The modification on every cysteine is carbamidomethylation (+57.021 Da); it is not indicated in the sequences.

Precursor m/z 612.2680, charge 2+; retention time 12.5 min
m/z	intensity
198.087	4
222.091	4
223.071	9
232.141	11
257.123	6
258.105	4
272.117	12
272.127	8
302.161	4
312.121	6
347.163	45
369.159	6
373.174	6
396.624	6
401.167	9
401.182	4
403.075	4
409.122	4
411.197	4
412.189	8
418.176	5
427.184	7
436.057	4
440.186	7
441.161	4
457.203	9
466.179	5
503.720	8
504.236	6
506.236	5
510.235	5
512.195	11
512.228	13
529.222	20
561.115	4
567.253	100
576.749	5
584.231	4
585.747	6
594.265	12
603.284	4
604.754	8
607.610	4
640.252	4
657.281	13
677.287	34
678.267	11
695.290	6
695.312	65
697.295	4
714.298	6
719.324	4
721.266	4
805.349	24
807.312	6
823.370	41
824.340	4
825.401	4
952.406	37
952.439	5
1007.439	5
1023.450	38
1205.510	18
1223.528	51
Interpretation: AEAEQQGYN[Deamidated]GR (confident, 98%)
Calculated monoisotopic mass: 1222.5214 Da
Error: +0.0 ppm
Intensity explained: 65%
Protein match: site-specific DNA-methyltransferase (adenine-specific) (CCNA_00656, A0A0H3C6A9)
Position in protein: 300-310
Protein's organism: Caulobacter vibrioides
Measured neutral mass: 1222.521 Da
Assigned peaks:
m/z 232.141: y2+
m/z 257.123: int. QQ
m/z 272.127: b3+
m/z 347.163: y3+
m/z 373.174: a4+
m/z 401.167: b4+
m/z 412.189: y7++
m/z 457.203: int. AEQQ
m/z 503.720: y9-NH3++
m/z 510.235: y4+
m/z 512.195: b5-NH3+
m/z 512.228: y9++
m/z 529.222: b5+
m/z 567.253: y5+
m/z 576.749: y10++
m/z 640.252: b6-NH3+
m/z 657.281: b6+
m/z 695.312: y6+
m/z 714.298: b7+
m/z 823.370: y7+
m/z 952.406: y8+
m/z 1023.450: y9+
m/z 1223.528: parent+

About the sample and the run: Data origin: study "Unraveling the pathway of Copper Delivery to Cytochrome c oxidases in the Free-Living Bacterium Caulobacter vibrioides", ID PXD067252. Organism of origin: Caulobacter vibrioides NA1000. Recorded for this sample: strain: NA1000; material: whole cells. Protease: trypsin. Mass spectrometer: timsTOF Pro.